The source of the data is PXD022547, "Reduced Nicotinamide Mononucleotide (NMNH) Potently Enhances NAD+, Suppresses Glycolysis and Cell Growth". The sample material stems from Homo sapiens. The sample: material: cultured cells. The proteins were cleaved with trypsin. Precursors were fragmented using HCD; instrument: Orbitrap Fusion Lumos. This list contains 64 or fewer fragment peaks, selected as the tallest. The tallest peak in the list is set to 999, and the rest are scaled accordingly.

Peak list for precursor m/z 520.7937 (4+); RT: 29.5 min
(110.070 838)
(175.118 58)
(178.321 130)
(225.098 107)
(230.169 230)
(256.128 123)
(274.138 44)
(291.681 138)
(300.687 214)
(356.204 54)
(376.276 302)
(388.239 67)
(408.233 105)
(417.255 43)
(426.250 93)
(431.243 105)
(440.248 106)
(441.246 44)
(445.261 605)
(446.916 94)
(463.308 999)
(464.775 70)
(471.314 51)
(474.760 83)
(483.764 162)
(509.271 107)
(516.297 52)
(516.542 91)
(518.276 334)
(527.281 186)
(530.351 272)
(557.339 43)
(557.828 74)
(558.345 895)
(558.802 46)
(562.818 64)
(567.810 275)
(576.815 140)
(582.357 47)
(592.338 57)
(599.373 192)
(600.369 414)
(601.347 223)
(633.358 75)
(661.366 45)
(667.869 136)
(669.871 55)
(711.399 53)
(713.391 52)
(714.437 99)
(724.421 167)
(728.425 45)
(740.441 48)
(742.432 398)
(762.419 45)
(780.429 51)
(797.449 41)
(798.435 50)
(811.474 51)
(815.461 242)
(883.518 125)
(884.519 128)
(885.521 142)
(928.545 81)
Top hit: (tmt)-SAGLPSHSSVISQHSK(tmt) - 99%
Modifications: a TMT 6/10/11-plex tag on the N-terminus and a TMT 6/10/11-plex tag on K16
Formula: C84[13C]8H152N24[15N]2O28
Calculated monoisotopic mass: 2079.1478 Da
Error: -1.0 ppm
Bond coverage: 14 of 15
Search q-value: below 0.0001
Source protein: Alpha-ketoglutarate dehydrogenase component 4 (KGD4, P82909)
Species: Homo sapiens
Precursor neutral mass: 2079.146 Da
Stretches of unproven order: S1-A2
Ion assignments: 463.31 (y(2)), 558.35 (b(4)), 110.07 (Imm-H), 445.26 (b(3)), 600.37 (y(3)), 742.43 (b(6)), 518.28 (b(9)-H2O 2+), 376.28 (y(1)), 567.81 (b(10)-H2O 2+), 530.35 (a(4)), 815.46 (y(5)), 230.17 (whole tag), 601.35 (y(9) 2+), 300.69 (y(3) 2+), 527.28 (b(9) 2+), 724.42 (b(6)-H2O), 483.76 (b(8) 2+), 576.82 (b(10) 2+), 291.68 (y(3)-H2O 2+), 667.87 (b(12)-H2O 2+), 256.13 (SSV-H2O internal), 225.10 (SH internal), 440.25 (b(7) 2+), 408.23 (y(5) 2+), 431.24 (b(7)-H2O 2+), 714.44 (a(6)), 446.92 (y(10) 3+), 516.54 (parent-NH3 4+), 474.76 (b(8)-H2O 2+), 928.55 (y(6)), 633.36 (b(11) 2+), 557.83 (y(8) 2+), 464.78 (y(6) 2+), 388.24 (b(2)), 592.34 (y(9)-H2O 2+), 669.87 (y(10) 2+), 356.20 (y(4)-NH3 2+), 711.40 (y(4)-NH3), 516.30 (parent-H2O 4+), 713.39 (y(11) 2+), 798.44 (y(5)-NH3), 582.36 (y(3)-H2O), 728.43 (y(4)), 274.14 (SSV internal), 797.45 (y(5)-H2O)